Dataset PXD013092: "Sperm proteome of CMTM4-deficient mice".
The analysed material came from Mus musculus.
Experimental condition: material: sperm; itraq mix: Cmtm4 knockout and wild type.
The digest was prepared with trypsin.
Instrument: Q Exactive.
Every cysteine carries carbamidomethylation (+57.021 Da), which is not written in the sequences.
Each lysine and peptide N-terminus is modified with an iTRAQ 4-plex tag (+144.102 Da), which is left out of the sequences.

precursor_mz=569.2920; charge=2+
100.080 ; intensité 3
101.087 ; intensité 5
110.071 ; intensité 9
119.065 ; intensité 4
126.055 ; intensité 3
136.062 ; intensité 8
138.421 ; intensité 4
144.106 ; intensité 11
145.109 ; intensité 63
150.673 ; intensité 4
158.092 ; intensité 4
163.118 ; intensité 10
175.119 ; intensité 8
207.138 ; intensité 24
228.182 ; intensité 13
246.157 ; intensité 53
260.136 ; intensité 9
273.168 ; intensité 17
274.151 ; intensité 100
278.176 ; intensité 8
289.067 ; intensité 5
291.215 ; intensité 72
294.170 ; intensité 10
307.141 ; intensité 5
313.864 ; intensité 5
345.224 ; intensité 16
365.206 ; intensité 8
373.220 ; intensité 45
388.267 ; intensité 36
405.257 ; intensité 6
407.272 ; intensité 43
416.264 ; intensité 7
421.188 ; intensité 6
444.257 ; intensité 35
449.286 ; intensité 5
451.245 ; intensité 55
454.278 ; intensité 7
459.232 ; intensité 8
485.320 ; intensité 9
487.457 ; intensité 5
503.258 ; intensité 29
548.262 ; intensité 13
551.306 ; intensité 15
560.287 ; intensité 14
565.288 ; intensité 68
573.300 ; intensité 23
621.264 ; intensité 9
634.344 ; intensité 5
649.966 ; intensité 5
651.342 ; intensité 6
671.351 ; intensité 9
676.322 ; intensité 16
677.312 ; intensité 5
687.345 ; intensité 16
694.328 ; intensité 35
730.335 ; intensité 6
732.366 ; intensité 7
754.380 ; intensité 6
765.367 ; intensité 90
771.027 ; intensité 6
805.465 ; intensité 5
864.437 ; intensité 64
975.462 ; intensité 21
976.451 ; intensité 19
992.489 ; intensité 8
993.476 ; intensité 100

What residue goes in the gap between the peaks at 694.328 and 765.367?
The residue mass of alanine (A) is 71.037, which matches the gap of 71.039.

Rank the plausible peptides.
- EVAENCK (99%)

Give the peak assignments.
y1 (291.215), y2 (451.245), y3 (565.288), y4 (694.328), y5 (765.367), y6 (864.437), b1 (274.151), b2 (373.220), b3 (444.257), b4 (573.300), b5 (687.345), y3-NH3 (548.262), y4-H2O (676.322), a1 (246.157), a2 (345.224), a3 (416.264), precursor-H2O++ (560.287), tag ion (145.109)

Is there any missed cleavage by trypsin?
There are none.

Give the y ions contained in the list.
y1, y2, y3, y4, y5 and y6.

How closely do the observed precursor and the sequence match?
By calculation the m/z is 569.2942, which means an error of -3.9 ppm.

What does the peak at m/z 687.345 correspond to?
The signal at m/z 687.345 is annotated b5: the first 5 residues (EVAEN), charge 1+.